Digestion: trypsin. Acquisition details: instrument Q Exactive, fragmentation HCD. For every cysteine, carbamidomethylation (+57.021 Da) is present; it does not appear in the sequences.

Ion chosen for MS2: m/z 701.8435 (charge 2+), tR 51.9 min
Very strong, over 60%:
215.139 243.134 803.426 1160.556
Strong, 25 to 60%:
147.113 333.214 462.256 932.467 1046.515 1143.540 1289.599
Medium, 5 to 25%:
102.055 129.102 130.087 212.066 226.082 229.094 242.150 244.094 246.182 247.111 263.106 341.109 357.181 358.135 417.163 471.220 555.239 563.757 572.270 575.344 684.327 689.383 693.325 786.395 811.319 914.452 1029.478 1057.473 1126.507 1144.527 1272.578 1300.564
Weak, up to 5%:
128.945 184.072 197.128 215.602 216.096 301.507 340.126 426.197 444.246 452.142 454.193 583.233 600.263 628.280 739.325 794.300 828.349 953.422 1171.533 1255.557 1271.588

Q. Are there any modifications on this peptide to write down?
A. Nope.

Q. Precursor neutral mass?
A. Take the m/z, subtract 1.00728, multiply what remains by 2, and you get 1401.672 Da.

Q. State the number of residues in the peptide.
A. A total of 12 residues.

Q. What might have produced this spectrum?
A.
1) IENNENNLESVK [near certain, 99%]

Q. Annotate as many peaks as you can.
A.
a2: 215.139
y10: 1160.556
b2: 243.134
y7: 803.426
y3: 333.214
y1: 147.113
y9: 1046.515
y8: 932.467
y4: 462.256
y11: 1289.599
y10-17: 1143.540
y6: 689.383
y1-17: 130.087
y5: 575.344
y11-17: 1272.578
EN internal: 244.094
b3: 357.181
y2: 246.182
NN internal: 229.094
imm(E): 102.055
y1-18: 129.102
b4: 471.220
ENN internal: 358.135
b7-17: 811.319
y8-18: 914.452
y10-17^2+: 572.270
EN-18 internal: 226.082
y9-17: 1029.478
y7-17: 786.395
prec-17^2+: 693.325
y11-18: 1271.588
b5: 600.263
y4-18: 444.246
b5-17: 583.233
b4-17: 454.193
ENN-18 internal: 340.126
EN-28 internal: 216.096
b7: 828.349

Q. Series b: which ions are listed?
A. b2, b3, b4, b5 and b7.

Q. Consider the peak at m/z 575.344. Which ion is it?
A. You are looking at y5 at m/z 575.344, which corresponds to the last 5 residues (LESVK), charge 1+.

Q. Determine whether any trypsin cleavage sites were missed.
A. None present.

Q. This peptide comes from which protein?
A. Cytoskeleton associated protein 4 (A0A8V0YFA7, Gallus gallus), residues 395 to 406.